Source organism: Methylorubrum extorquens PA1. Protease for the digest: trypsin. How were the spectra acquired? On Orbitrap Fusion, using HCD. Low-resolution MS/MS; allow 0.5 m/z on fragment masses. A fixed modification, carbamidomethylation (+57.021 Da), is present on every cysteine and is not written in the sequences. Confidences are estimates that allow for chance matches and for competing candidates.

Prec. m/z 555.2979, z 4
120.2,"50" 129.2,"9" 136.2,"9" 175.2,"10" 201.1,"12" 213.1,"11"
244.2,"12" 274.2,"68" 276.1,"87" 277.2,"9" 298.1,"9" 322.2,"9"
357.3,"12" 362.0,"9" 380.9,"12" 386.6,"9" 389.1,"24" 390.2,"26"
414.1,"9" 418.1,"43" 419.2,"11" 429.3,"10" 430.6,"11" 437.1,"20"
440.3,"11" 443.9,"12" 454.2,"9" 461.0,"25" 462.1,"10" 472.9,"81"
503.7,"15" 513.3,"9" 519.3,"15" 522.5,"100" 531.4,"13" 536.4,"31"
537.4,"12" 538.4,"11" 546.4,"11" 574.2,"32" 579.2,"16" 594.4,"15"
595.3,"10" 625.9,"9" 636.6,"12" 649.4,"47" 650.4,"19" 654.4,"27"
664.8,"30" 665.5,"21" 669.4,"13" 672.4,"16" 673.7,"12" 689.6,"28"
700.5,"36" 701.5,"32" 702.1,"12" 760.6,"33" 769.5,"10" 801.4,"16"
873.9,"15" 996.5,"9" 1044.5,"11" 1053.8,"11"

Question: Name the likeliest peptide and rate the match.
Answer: EDVKEAFAGDIVALAGLKDTR
Confidence in the match: high, 99%

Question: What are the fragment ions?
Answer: 120.2 imm(F), 175.2 y1, 276.1 y2, 386.6 y11³⁺, 443.9 y13³⁺, 472.9 y9²⁺, 519.3 y4, 522.5 y10²⁺, 579.2 y11²⁺, 636.6 y12²⁺, 654.4 b6-H2O, 672.4 b6, 673.7 b13²⁺, 689.6 y6, 700.5 y14²⁺, 760.6 y7

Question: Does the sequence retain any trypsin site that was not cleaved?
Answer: It contains 2, located after K4 and K18.

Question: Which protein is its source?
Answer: Elongation factor G (fusA, A9W4P8), residues 364 to 384.

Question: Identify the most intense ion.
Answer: That's y10²⁺ at m/z 522.5, in other words the last 10 residues (VALAGLKDTR), charge 2+.

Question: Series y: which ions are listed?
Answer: y1, y2, y4, y6, y7, y9, y10, y11, y12, y13 and y14.